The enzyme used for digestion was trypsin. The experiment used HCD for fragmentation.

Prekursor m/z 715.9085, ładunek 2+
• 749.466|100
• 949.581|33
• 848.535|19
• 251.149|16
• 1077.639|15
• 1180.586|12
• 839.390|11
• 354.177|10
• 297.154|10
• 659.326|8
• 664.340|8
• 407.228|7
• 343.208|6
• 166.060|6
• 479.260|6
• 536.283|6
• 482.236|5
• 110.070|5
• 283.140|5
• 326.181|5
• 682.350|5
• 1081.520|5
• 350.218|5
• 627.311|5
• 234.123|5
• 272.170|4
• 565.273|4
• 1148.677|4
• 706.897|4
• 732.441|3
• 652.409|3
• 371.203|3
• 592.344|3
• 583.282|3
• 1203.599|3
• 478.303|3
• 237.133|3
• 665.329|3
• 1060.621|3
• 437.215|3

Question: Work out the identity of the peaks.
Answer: {"272.170": "y2 +PR", "343.208": "y3 +A", "652.409": "y6 +PLV", "749.466": "y7 +P", "848.535": "y8 +V", "949.581": "y9 +T", "1077.639": "y10 +Q", "1148.677": "y11 +A", "283.140": "b4", "354.177": "b5 +A", "482.236": "b6 +Q", "583.282": "b7 +T", "682.350": "b8 +V", "326.181": "y3-NH3", "732.441": "y7-NH3", "1060.621": "y10-NH3", "565.273": "b7-H2O", "664.340": "b8-H2O", "665.329": "b8-NH3", "706.897": "parent-H2O^2+", "297.154": "internal PAQ", "478.303": "internal PPLVA"}

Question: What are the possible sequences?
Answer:
#1 AGGPAQTVPPLVAPR | 99%

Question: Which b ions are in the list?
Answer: b4, b5, b6, b7 and b8.

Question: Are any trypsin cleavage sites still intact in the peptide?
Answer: No missed sites.

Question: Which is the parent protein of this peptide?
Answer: BY PROTMAP: gi|472585391|gb|EMS22945.1| cyclin-dependent protein kinase [Rhodosporidium toruloides NP11] gi|647399498|emb|CDR44325.1| RHTO0S09e02630g1_1 [Rhodosporidium toruloides] (FGENESH: predicted gene_11.236, A0A0K3CJM9, Rhodotorula toruloides), residues 730 to 744.

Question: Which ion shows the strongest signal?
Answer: Identity of m/z 749.466: y7 - the last 7 residues (PPLVAPR), charge 1+.